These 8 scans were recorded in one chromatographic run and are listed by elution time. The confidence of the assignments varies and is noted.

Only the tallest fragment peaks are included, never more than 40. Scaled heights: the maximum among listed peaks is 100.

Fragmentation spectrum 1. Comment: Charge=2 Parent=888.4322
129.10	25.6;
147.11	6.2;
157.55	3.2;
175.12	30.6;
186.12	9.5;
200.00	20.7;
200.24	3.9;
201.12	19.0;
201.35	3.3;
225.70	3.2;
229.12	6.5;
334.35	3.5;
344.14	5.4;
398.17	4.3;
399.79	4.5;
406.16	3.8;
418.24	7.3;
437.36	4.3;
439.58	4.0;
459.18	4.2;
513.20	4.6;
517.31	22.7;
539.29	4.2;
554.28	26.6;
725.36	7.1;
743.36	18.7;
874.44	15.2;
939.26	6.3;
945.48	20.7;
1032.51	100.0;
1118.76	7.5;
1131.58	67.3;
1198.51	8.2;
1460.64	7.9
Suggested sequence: DIDDGKVSANQDVKDR at M+1 [99%]
Calculated mass: 1773.8493 Da
Backbone bonds with an ion: 10 of 15
Protein: Tr-type G domain-containing protein (A0A5K4F8X9)
Protein positions: 608-623
Precursor neutral mass: 1774.850 Da (M+1 peak)
Order not fixed by the main ion series: D1-I2, G5-K6, N10-D12, K14-D15
Assigned peaks:
ion	m/z
y1	175.12
y3	418.24
y4	517.31
y7	874.44
y8	945.48
y9	1032.51
y10	1131.58
b2	229.12
b3	344.14
b4	459.18
b7	743.36
a2	201.12
int GK	186.12

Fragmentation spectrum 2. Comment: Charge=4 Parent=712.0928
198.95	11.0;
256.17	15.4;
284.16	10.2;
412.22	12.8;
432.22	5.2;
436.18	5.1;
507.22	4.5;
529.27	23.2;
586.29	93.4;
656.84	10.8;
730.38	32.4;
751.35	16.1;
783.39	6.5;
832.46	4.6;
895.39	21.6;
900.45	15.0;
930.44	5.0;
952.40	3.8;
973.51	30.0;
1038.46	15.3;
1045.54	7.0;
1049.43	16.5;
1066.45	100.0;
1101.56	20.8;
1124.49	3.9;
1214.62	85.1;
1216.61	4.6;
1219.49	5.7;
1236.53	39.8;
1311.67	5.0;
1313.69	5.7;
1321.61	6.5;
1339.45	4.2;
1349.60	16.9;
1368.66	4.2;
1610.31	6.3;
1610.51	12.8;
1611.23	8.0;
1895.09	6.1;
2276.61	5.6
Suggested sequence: GEEGPRGPDGNP(+15.99)GIQGPP(+15.99)GASGVKGP(+15.99)P(+15.99)GSR [40%]
Precursor neutral mass: 2844.342 Da
Assigned peaks:
ion	m/z
y4	432.22
y7	730.38
y10	973.51
y12	1101.56
y13	1214.62
y14	1311.67
b9	895.39
b10	952.40
b11	1066.45
b13	1236.53
b14	1349.60
b11-NH3	1049.43
b13-NH3	1219.49
a11	1038.46
a14	1321.61
int P(+15.99)GI	284.16
int P(+15.99)GIQ	412.22

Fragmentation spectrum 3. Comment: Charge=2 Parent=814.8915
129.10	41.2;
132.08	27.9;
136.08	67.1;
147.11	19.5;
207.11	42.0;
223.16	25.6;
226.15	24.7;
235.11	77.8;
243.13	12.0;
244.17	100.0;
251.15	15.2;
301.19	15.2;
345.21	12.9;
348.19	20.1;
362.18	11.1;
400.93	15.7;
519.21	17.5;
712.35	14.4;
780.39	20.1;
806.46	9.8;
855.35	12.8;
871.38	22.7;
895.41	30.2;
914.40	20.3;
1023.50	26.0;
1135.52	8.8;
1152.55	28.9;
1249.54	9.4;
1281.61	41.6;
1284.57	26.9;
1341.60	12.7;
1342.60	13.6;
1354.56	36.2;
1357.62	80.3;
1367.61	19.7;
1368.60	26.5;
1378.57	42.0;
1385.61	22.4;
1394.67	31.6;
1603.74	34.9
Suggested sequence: YALEEKDEVANTPK and a sodium ion in place of a proton (+21.982 Da), position not fixed by the fragments [90%]
Precursor neutral mass: 1627.768 Da
Assigned peaks:
ion	m/z
y1	147.11
y2	244.17
y3	345.21
y7	780.39
y8	895.41
y9	1023.50
y10	1152.55
y11	1281.61
y12	1394.67
b2	235.11
b3	348.19
b11	1284.57
b12	1385.61
y1-H2O	129.10
y2-H2O	226.15
y10-NH3	1135.52
b12-H2O	1367.61
b12-NH3	1368.60
a2	207.11
a12	1357.62
int LE	243.13
Imm-Y	136.08

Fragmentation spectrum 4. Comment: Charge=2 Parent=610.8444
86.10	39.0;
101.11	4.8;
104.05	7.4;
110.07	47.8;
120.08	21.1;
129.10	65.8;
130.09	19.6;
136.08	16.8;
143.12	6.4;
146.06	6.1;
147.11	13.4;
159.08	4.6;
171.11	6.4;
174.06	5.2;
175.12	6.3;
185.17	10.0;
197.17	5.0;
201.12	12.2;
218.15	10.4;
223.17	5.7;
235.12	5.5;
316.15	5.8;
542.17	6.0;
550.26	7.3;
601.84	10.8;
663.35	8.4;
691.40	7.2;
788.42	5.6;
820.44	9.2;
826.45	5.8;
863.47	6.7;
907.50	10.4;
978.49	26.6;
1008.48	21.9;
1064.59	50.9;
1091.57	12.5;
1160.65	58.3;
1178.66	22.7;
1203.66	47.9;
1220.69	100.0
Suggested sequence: KLDSIINSMAK at M+1 [99%]
Calculated mass: 1218.6642 Da
Backbone bonds with an ion: 7 of 10
Precursor neutral mass: 1219.674 Da (M+1 peak)
Order not fixed by the main ion series: S4-I5, N7-M9
Assigned peaks:
ion	m/z
y1	147.11
y2	218.15
y5	550.26
y6	663.35
y8	863.47
y9	978.49
y10	1091.57
y1-H2O	129.10
y1-NH3	130.09
y2-NH3	201.12
a1	101.11
int LDS	316.15
Imm-L/I	86.10
Imm-M	104.05

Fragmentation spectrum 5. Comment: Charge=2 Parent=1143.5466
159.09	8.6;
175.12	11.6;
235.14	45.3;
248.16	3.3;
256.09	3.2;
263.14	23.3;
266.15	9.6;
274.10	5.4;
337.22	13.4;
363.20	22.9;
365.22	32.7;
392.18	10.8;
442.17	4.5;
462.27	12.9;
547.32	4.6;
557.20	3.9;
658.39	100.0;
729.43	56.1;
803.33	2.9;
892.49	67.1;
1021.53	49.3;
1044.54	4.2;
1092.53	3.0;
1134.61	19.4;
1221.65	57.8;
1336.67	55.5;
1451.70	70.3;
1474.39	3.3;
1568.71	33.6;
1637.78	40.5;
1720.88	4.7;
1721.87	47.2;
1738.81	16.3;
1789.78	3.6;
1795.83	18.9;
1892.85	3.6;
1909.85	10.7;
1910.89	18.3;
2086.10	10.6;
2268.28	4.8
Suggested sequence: YVLN(+0.98)GTWDDSLEYAPVVSTR [90%]
Calculated mass: 2285.0852 Da
Backbone bonds with an ion: 16 of 19
Precursor neutral mass: 2285.079 Da
Order not fixed by the main ion series: Y1-V2, P15-V16, S18-T19
Assigned peaks:
ion	m/z
y1	175.12
y3	363.20
y4	462.27
y6	658.39
y7	729.43
y8	892.49
y9	1021.53
y10	1134.61
y11	1221.65
y12	1336.67
y13	1451.70
y14	1637.78
y15	1738.81
y16	1795.83
y17	1910.89
b2	263.14
y17-H2O	1892.85
a2	235.14
int N(+0.98)GT-H2O	256.09
int N(+0.98)GT	274.10
Imm-W	159.09

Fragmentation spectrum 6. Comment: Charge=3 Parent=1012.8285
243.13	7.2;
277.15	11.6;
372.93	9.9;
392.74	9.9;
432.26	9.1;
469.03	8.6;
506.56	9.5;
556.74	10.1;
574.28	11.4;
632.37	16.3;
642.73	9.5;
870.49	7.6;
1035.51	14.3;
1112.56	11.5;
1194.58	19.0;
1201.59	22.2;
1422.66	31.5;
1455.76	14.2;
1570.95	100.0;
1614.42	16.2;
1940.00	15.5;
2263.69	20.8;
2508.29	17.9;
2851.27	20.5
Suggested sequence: LYMVHLLSEDISAAANN(+0.98)GTSNSDSLSAVR [50%]; or LYMVHLLSEDISAAANNGTSNSDSLSAVR at M+1 [20%]; or LYMVHLLSEDISAAAN(+0.98)NGTSNSDSLSAVR [15%]
The 1 Da shift has two readings: isotope or deamidation.
Protein: DNA damage-binding protein 1 (A0A3Q0KTB3)
Protein positions: 291-319
Precursor neutral mass: 3035.464 Da
Assigned peaks for the first candidate:
ion	m/z
y4	432.26
y6	632.37
y10	1035.51
y14	1422.66
b2	277.15
b7	870.49
b10	1201.59

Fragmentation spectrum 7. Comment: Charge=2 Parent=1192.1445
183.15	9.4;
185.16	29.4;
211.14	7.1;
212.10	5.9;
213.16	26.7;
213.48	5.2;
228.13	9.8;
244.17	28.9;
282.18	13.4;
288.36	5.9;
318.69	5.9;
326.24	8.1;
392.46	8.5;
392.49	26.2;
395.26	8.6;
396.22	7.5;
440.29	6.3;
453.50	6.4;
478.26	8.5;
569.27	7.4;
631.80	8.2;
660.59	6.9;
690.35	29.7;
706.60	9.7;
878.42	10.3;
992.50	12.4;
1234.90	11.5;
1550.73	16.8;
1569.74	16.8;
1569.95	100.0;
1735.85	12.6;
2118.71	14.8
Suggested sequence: VIINPLAIDSNELLTSPDSFPK [90%]
Calculated mass: 2382.2682 Da
Backbone bonds with an ion: 7 of 21
Precursor neutral mass: 2382.274 Da
Order not fixed by the main ion series: V1-I2, P5-L14, T15-S16, P17-D18, S19-F20, P21-K22
Assigned peaks:
ion	m/z
y2	244.17
y4	478.26
y6	690.35
y8	878.42
b2	213.16
b3	326.24
b4	440.29
a2	185.16
int PLA	282.18
int PLAI	395.26
int NPLA	396.22

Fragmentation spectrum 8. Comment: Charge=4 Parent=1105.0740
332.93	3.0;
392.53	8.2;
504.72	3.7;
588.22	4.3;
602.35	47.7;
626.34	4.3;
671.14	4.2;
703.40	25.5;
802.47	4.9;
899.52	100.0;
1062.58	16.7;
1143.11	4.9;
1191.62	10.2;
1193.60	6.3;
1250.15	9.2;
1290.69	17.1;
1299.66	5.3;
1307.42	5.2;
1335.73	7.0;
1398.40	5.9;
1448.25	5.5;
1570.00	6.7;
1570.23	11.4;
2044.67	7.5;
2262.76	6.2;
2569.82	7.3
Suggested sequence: VLFNPTSDQLRFGLQEALSHMIVNNNSVVEYPVTPSTLGK at M+2 [40%]; or VLFN(+0.98)PTSDQLRFGLQEALSHMIVNNNSVVEYPVTPSTLGK at M+1 [10%]
The 1 Da shift has two readings: isotope or deamidation.
Precursor neutral mass: 4416.267 Da (M+2 peak)
Assigned peaks for the first candidate:
ion	m/z
y6	602.35
y7	703.40
y8	802.47
y9	899.52
y10	1062.58
y11	1191.62
y12	1290.69
y22++	1193.60
y23++	1250.15

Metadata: Sample origin: Schistosoma mansoni. Conditions of this sample: material: esophageal fragment; time: adult, 45 days after mouse infection. The sample was digested using trypsin.